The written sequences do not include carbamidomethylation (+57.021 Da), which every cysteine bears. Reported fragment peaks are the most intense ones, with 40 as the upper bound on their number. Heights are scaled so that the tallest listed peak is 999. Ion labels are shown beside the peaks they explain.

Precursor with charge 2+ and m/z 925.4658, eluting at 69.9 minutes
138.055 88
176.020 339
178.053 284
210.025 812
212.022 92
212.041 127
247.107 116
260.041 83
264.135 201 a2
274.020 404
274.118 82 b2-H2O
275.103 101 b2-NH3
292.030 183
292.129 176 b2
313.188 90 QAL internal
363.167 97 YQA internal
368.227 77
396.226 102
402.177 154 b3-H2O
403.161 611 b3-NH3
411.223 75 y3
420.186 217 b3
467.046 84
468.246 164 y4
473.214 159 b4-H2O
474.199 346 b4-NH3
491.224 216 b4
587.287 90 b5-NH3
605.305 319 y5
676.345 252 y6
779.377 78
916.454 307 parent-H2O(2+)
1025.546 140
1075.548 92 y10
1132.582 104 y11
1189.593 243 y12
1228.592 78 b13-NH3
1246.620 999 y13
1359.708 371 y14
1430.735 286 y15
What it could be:
1. QYQALGGGANTIAHGYTK	very high, 99%
Chemical formula: C81H124N24O26
Theoretical neutral mass: 1848.9119 Da
Explained intensity: 66%
Bond coverage: 11 of 17
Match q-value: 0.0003

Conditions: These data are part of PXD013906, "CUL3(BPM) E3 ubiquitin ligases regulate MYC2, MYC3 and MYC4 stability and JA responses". The sample analysed here came from Arabidopsis thaliana. Seedlings ground in liquid nitrogen, lysed in Tris/NaCl/Triton buffer; GFP-BPM6 complexes immunoprecipitated with anti-GFP µMACS microbeads (anti-HA beads as negative control), eluted in SDS buffer; LC-MS/MS on Q Exactive. Experimental condition: material: seedlings; genotype: 35S:GFP-BPM6 overexpression; extract: co-immunoprecipitation. For digestion, trypsin was used. These spectra were measured on Q Exactive.